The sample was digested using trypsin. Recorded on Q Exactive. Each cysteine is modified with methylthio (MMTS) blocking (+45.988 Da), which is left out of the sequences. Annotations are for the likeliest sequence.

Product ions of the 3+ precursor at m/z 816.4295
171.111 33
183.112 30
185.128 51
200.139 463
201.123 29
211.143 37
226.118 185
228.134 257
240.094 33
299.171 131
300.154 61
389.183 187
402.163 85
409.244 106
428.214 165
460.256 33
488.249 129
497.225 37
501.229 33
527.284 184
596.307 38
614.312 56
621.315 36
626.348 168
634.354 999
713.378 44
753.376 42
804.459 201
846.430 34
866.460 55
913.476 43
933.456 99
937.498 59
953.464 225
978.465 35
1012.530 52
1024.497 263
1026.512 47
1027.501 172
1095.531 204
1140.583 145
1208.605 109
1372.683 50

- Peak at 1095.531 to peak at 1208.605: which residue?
  Gap 113.074: leucine or isoleucine (L/I), residue mass 113.084.

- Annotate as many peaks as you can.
  409.24 = y3, 634.35 = y5, 804.46 = y7, 953.46 = y8, 1024.50 = y9, 1095.53 = y10, 1208.61 = y11, 228.13 = b2, 299.17 = b3, 428.21 = b4, 527.28 = b5, 626.35 = b6, 713.38 = b7, 1027.50 = b10, 1140.58 = b11, 200.14 = a2, 171.11 = int GI, 185.13 = int IA, 211.14 = int IP, 226.12 = int PQ, 300.15 = int AEV, 389.18 = int PQY, 402.16 = int SQAD, 488.25 = int PQYV

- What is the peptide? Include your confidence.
  NIAEVVSQADIVIAACGIPQYVK (confident)

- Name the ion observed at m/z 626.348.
  That's b6 at m/z 626.348, in other words the first 6 residues (NIAEVV), charge 1+.

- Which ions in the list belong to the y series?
  y3, y5, y7, y8, y9, y10 and y11.

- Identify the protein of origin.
  C-1-tetrahydrofolate synthase, mitochondrial (MIS1, P09440), residues 230 to 252.

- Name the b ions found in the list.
  b2, b3, b4, b5, b6, b7, b10 and b11.